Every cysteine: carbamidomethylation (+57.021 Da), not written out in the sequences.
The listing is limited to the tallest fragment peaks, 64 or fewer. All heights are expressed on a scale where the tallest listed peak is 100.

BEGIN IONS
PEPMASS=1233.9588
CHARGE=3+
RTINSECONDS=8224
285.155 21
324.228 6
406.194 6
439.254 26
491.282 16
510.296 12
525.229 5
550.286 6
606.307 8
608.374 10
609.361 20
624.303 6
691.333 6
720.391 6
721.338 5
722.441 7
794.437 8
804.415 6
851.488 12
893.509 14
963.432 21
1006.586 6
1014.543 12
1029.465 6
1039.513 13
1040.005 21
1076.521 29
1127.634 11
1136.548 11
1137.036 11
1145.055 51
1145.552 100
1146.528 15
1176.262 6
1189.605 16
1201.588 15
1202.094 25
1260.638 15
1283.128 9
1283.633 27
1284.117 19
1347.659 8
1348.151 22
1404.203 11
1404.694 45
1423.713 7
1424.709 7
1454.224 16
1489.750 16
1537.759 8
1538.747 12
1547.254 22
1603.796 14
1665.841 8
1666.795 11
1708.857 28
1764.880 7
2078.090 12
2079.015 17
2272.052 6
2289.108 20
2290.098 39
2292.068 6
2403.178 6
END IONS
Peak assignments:
  491.282 y4
  606.307 y5 +D
  721.338 y6 +D
  963.432 y8 +NQ
  1076.521 y9 +L
  1189.605 y10 +I
  1260.638 y11 +A
  1423.713 y12 +Y
  1537.759 y13 +N
  1764.880 y15 +VQ
  1039.513 y18^2 +PSE
  2289.108 y20 +PN
  1145.055 y20^2
  1201.588 y21^2 +L
  1283.128 y22^2 +Y
  1347.659 y23^2 +E
  1404.203 y24^2 +L
  285.155 b3 +GVQ
  608.374 b6 +PLL
  794.437 b8 +DA
  893.509 b9 +V
  1006.586 b10 +L
  2272.052 y20-NH3
  1136.548 y20-NH3^2
  324.228 int(PLL)
  406.194 int(LEY)
  439.254 int(PLLD)
  510.296 int(PLLDA)
  525.229 int(PNPSE)
  609.361 int(PLLDAV)
  624.303 int(PNPSEV)
  1145.552 y20^2+i
  1202.094 y21^2+i
  1348.151 y23^2+i
  1424.709 y12+i
  2290.098 y20+i
Sequences that fit:
1. GVQPLLDAVLEYLPNPSEVQNYAILNQDDSKEK - 0.99
Formula: C164H259N41O56 | Calculated monoisotopic mass: 3698.8679 Da | Mass error: -3.6 ppm | Intensity explained: 61% | Backbone bonds with an ion: 19 of 32 | Protein: Elongation factor G, mitochondrial (Gfm1, G3I518) | Taxon: Cricetulus griseus | Neutral mass: 3698.855 Da | Residues the ladder does not order: G1-Q3, P4-L6, D7-A8, P14-N15, P16-E18, V19-Q20, N26-Q27, S30-K33

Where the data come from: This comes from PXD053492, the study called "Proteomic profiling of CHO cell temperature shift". In terms of species, the sample is from Cricetulus griseus. The sample: strain: CHO-K1 (monoclonal antibody producing); material: cells; medium: SFM-II; treatment: 37 °C (no shift). Proteins were subjected to digestion with trypsin. MS2 spectra: HCD, acquired on Orbitrap Eclipse.